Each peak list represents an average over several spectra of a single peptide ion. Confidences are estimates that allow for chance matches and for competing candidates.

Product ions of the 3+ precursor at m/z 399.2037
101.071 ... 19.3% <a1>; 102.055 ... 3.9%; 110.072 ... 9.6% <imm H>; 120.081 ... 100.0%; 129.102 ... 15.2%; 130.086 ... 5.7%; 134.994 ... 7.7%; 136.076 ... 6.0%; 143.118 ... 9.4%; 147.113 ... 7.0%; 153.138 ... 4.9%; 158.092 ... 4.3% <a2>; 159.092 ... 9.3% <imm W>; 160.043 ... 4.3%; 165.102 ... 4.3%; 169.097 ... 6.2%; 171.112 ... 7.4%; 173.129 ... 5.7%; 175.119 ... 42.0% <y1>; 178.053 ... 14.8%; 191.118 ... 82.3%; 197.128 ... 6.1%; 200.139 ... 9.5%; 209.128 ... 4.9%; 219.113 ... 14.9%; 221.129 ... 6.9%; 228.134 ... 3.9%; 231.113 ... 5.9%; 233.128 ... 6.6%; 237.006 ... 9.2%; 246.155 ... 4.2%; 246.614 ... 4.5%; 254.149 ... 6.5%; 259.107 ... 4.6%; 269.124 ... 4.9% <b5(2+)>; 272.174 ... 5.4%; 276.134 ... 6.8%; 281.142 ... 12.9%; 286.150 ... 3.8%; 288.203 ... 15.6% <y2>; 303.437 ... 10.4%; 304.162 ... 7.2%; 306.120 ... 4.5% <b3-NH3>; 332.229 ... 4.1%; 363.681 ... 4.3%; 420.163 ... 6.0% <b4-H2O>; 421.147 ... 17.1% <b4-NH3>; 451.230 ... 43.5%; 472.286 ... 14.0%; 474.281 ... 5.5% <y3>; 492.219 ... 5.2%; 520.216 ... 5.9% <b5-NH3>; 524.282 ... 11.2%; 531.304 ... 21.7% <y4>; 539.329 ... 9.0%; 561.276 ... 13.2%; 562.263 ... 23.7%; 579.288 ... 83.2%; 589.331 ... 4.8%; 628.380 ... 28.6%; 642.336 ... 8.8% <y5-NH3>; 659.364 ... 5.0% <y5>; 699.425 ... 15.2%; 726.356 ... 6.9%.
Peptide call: QGHDVQGWLR
Certainty: 99%
Competing matches: n/a
PTMs: none
Elemental formula: C52H78N18O15
Cleavages seen: 5 of 9
Order not fixed by the main ion series: Q1-V5

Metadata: The sample analysed here came from Escherichia coli. Fragmentation by HCD.